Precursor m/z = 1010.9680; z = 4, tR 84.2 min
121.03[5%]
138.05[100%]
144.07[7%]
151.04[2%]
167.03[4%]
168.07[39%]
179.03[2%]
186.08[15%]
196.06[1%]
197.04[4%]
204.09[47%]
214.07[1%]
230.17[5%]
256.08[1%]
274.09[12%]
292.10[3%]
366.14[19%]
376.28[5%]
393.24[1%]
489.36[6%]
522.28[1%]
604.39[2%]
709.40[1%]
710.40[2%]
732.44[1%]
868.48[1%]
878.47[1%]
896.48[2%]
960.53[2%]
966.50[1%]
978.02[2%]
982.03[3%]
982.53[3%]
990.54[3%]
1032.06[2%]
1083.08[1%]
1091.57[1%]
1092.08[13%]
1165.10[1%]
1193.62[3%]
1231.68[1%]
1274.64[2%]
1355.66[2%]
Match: [+229.1629]-YENLSAINNQDIK[+229.1629], glycosylated (about 2061 Da of glycan, composition uncertain) (confidence 90%)
Precursor neutral mass: 4039.843 Da
Labelled peaks:
121.03[5%] ?
138.05[100%] ox HexNAc fragment
144.07[7%] ox HexNAc fragment
151.04[2%] ?
167.03[4%] ?
168.07[39%] ox HexNAc-2H2O
179.03[2%] ?
186.08[15%] ox HexNAc-H2O
196.06[1%] ?
197.04[4%] ?
204.09[47%] ox HexNAc
214.07[1%] ?
230.17[5%] cleaved tag
256.08[1%] ?
274.09[12%] ?
292.10[3%] ?
366.14[19%] ox HexHexNAc
376.28[5%] y_1
393.24[1%] b_1
489.36[6%] y_2
522.28[1%] b_2
604.39[2%] y_3
709.40[1%] ?
710.40[2%] ?
732.44[1%] y_4
868.48[1%] ?
878.47[1%] ?
896.48[2%] ?
960.53[2%] y_6
966.50[1%] ?
978.02[2%] ?
982.03[3%] ?
982.53[3%] ?
990.54[3%] Y0 2+
1032.06[2%] ?
1083.08[1%] ?
1091.57[1%] ?
1092.08[13%] Y1 2+
1165.10[1%] Y1+Fuc 2+
1193.62[3%] Y2 2+
1231.68[1%] y_9
1274.64[2%] Y3 2+
1355.66[2%] Y4 2+

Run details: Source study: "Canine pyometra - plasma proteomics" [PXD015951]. Source organism: Canis lupus familiaris. Lithium-heparin plasma; BCA, reduction (DTT), alkylation (IAA), acetone precipitation, trypsin digestion; TMT sixplex labelling with pooled internal standard at 126; nanoLC C18 50 cm, 120 min gradient; Q Exactive Plus DDA Top8 positive mode, HCD. The protease here was trypsin. Data were collected on Q Exactive Plus.